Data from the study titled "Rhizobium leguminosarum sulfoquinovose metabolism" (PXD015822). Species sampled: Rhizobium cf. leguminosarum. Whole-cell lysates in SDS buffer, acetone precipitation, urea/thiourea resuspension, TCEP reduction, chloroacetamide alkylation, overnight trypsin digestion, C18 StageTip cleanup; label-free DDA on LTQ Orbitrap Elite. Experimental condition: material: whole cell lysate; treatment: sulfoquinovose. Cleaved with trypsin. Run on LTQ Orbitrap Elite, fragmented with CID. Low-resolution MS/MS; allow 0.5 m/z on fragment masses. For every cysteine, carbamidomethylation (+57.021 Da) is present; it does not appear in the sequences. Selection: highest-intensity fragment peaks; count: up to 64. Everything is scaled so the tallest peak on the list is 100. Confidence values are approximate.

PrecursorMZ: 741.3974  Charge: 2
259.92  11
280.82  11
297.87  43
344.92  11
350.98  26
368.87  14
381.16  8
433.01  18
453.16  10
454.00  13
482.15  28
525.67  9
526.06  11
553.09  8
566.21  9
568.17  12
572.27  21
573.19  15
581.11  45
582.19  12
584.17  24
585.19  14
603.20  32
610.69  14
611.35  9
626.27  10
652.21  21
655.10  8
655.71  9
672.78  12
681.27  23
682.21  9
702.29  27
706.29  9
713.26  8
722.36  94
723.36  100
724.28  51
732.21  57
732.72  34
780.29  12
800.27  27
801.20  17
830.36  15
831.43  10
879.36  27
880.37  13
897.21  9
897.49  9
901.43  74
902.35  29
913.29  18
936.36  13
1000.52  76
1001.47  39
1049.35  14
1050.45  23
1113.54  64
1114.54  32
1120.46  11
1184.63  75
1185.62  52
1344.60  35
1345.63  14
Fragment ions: 433.01: y5+, 603.20: y7+, 702.29: y8+, 830.36: y9+, 901.43: y10+, 1000.52: y11+, 1113.54: y12+, 1184.63: y13+, 1344.60: y14+, 672.78: y14++, 297.87: b2+, 368.87: b3+, 482.15: b4+, 581.11: b5+, 652.21: b6+, 780.29: b7+, 879.36: b8+, 936.36: b9+, 1049.35: b10+, 1120.46: b11+, 350.98: b3-H2O+, 553.09: a5+, 732.21: p-H2O++, 582.19: b5+ isotope, 831.43: y9+ isotope, 880.37: b8+ isotope, 902.35: y10+ isotope, 1001.47: y11+ isotope, 1114.54: y12+ isotope, 1185.62: y13+ isotope, 1345.63: y14+ isotope
Rank 1: HCAIVAQVGIAGSAK
Certainty: 99%
Modified residues: only the fixed ones
Theoretical neutral mass: 1480.7820 Da
Error: -1.2 ppm
Share of listed intensity explained: 59%
Bonds covered: 11 of 14
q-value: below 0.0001
Measured neutral mass: 1480.780 Da